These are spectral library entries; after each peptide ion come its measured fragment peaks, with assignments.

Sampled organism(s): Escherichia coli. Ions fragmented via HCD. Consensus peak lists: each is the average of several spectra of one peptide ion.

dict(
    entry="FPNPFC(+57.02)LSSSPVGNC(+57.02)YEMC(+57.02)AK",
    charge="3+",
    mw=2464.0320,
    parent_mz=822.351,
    MZ=[101.0714, 102.0554, 110.0716, 120.0810, 129.1024, 130.0864, 133.0431, 136.0757, 143.1177, 147.1128, 157.0608, 157.1337, 169.0973, 169.1337, 175.1190, 183.1494, 185.1289, 197.1284, 201.1233, 204.1344, 215.1387, 217.1342, 218.1503, 228.1341, 244.0931, 244.1660, 245.1285, 254.1497, 326.1721, 330.1287, 332.1028, 368.1923, 378.1806, 382.1665, 405.1590, 428.2173, 482.2239, 509.2205, 551.2429, 603.2945, 638.2623, 664.7740, 672.3122, 763.3214, 789.9492, 800.4635, 801.3197, 842.4230, 876.4075, 882.4395, 961.3515, 995.5226, 1032.4635, 1075.3926, 1101.4830, 1115.4015, 1119.4897, 1132.4218, 1137.5020, 1170.5710, 1171.5823, 1231.4943, 1270.6313, 1328.5486],
    abundance=[18, 13, 16, 58, 54, 28, 29, 38, 14, 50, 12, 12, 16, 75, 20, 20, 15, 34, 14, 15, 15, 15, 28, 13, 14, 16, 18, 24, 18, 12, 13, 13, 54, 18, 17, 17, 30, 54, 16, 17, 43, 43, 12, 38, 13, 12, 50, 15, 39, 20, 36, 13, 18, 20, 16, 15, 34, 100, 18, 12, 31, 17, 12, 22],
    ann=["", "imm(E)", "", "imm(F)", "y1-18", "y1-17", "imm(C(cam))", "imm(Y)", "", "y1", "", "", "", "PV-28 internal", "", "", "", "PV internal", "y2-17", "", "", "a2", "y2", "", "", "", "b2", "PVG internal", "", "", "GNC(+57.02) internal", "PVGN internal", "y3", "", "PFC(+57.02) internal", "", "", "y4", "", "b5", "y5", "y11^2", "", "b6", "", "", "y6", "", "b7", "", "y7", "", "b9-18", "y8", "", "y9-17", "b10-18", "y9", "b10", "", "", "y10", "", "y11"]
)
ID confidence: 98%

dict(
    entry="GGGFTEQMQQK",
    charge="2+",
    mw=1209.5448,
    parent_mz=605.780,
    MZ=[101.0712, 115.0504, 120.0809, 127.0504, 129.1023, 130.0863, 147.1127, 172.0717, 177.1022, 186.1236, 204.1342, 205.0970, 217.0973, 219.1128, 221.1288, 231.0945, 240.0976, 240.1342, 249.1230, 257.1608, 258.1445, 273.1334, 274.1182, 275.1714, 290.1496, 291.1449, 306.1449, 317.2181, 319.1405, 347.1711, 357.1556, 359.1563, 368.1929, 371.1367, 374.1821, 375.2383, 385.2188, 386.2028, 388.2548, 392.1926, 402.1767, 403.2317, 420.1877, 432.2598, 459.2925, 460.2552, 511.2426, 513.2076, 531.2237, 534.2708, 539.7524, 573.8090, 588.3508, 644.3223, 645.3035, 662.3293, 773.3653, 774.3516, 791.3710, 852.3721, 874.4078, 875.3947, 892.4185, 967.3985],
    abundance=[5, 6, 100, 5, 15, 9, 19, 14, 23, 4, 32, 5, 5, 12, 5, 5, 3, 4, 6, 10, 16, 3, 4, 14, 61, 37, 4, 27, 5, 8, 4, 8, 3, 5, 3, 11, 13, 16, 22, 5, 6, 17, 5, 5, 4, 4, 3, 4, 7, 24, 5, 3, 4, 6, 15, 23, 5, 6, 33, 4, 3, 8, 56, 6],
    ann=["imm(Q)", "b2", "imm(F)", "", "y1-18", "y1-17", "y1", "b3", "GF-28 internal", "", "", "GF internal", "", "", "FT-28 internal", "TE internal", "", "", "FT internal", "y2-18", "y2-17", "", "", "y2", "", "a4", "GFT internal", "", "b4", "", "", "TEQ internal", "", "", "", "", "y3-18", "y3-17", "", "a5", "b5-18", "y3", "b5", "", "", "", "y8-18^2", "", "b6-18", "y4", "y9-18^2", "", "", "", "y5-17", "y5", "y6-18", "y6-17", "y6", "", "y7-18", "y7-17", "y7", ""]
)
ID confidence: 99%

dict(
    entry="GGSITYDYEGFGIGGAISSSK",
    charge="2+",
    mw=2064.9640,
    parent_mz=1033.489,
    MZ=[129.1028, 136.0765, 205.6826, 232.2057, 269.1616, 285.1192, 297.1572, 304.4078, 321.1786, 380.1440, 380.1948, 398.2043, 408.2079, 416.2121, 454.9409, 521.2899, 706.3704, 773.2273, 847.3546, 876.4827, 1023.5455, 1080.5594, 1209.6147, 1372.6527, 1487.6876, 1650.7577],
    abundance=[12, 20, 12, 13, 27, 16, 16, 92, 17, 19, 15, 19, 74, 23, 13, 19, 100, 14, 14, 96, 23, 72, 45, 55, 56, 24],
    ann=["y1-18", "imm(Y)", "", "", "", "", "b4-18", "", "y3", "TYD internal", "", "b5-18", "y4", "b5", "", "y5", "y8", "", "", "y10", "y11", "y12", "y13", "y14", "y15", "y16"]
)
ID confidence: 99%